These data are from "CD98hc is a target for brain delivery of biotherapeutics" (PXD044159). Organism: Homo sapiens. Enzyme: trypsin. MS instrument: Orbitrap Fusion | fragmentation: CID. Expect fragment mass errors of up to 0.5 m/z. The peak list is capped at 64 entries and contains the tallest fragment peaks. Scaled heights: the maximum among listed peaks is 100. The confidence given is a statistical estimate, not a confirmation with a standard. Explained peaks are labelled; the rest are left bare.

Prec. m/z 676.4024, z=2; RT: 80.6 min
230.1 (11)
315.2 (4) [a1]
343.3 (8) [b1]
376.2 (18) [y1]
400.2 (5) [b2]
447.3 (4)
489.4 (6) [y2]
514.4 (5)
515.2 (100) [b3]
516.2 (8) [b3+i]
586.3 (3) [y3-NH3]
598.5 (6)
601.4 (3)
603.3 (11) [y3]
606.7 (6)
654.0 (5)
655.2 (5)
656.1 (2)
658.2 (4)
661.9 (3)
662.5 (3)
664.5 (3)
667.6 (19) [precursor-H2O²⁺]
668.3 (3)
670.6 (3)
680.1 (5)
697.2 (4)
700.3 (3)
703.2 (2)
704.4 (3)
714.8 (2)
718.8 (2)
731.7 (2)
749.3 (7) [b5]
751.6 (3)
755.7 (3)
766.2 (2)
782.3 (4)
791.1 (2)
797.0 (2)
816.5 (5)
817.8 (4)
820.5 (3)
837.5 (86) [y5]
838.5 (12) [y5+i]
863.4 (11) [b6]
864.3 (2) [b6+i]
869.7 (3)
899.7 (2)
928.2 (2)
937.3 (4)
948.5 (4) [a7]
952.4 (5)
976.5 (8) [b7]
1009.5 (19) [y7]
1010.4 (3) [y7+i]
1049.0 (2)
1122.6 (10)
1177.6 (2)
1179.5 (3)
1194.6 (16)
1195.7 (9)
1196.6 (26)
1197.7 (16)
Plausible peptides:
1. [TMT6plex]-LGDYANLK[TMT6plex]	99%
PTMs: a TMT 6/10/11-plex tag on the N-terminus and a TMT 6/10/11-plex tag on K8; Elemental formula: C56[13C]8H104N12[15N]2O17; Protein: Spectrin alpha chain, erythrocytic 1 (SPTA1, P02549); Location: 1496-1503; Precursor neutral mass: 1350.790 Da; Order not shown by the fragments: Y4-A5